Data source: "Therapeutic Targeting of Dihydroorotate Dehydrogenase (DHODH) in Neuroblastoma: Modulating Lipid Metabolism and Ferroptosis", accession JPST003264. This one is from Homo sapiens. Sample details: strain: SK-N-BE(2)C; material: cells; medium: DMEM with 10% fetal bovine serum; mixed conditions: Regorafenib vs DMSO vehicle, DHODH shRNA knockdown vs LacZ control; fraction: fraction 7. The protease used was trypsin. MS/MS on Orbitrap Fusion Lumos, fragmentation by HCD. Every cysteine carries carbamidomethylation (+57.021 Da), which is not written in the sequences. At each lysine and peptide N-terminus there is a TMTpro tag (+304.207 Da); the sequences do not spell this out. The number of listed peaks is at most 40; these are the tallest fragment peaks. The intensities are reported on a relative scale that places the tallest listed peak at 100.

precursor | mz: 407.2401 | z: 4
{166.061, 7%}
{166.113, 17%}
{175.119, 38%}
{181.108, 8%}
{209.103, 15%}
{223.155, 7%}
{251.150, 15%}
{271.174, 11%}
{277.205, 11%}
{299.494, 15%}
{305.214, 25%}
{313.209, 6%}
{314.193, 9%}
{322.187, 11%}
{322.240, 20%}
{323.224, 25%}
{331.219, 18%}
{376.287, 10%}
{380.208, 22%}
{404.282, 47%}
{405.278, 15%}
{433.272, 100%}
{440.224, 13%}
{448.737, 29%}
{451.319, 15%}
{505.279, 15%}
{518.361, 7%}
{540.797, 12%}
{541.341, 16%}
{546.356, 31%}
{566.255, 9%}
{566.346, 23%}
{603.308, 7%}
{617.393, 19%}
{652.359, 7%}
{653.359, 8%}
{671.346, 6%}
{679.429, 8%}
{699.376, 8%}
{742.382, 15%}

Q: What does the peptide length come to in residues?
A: It has 11 residues.

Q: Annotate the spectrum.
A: y1 +R = 175.119, y2 +R = 331.219, y2(2+) = 166.113, y6(2+) = 380.208, y7(2+) +H = 448.737, y7(3+) = 299.494, y8(2+) +L = 505.279, y9(2+) +A = 540.797, b1 +Q = 433.272, b2 +I = 546.356, b3 +A = 617.393, y2-H2O = 313.209, y2-NH3 = 314.193, y5-NH3 = 671.346, y6-NH3 = 742.382, y7-NH3(2+) = 440.224, a1 = 405.278, a2 = 518.361, internal HA-CO = 181.108, internal HA = 209.103, internal LH-CO = 223.155, internal LH = 251.150, internal ALH = 322.187, tag ion = 305.214

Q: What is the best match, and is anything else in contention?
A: QIALHAELDRR (99%)

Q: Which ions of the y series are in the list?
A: y1, y2, y6, y7, y8 and y9.

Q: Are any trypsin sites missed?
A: Missed cleavage count: 1; located after R10.

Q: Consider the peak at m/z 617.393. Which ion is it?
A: The m/z 617.393 peak is b3, meaning the first 3 residues (QIA), charge 1+.

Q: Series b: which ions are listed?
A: b1, b2 and b3.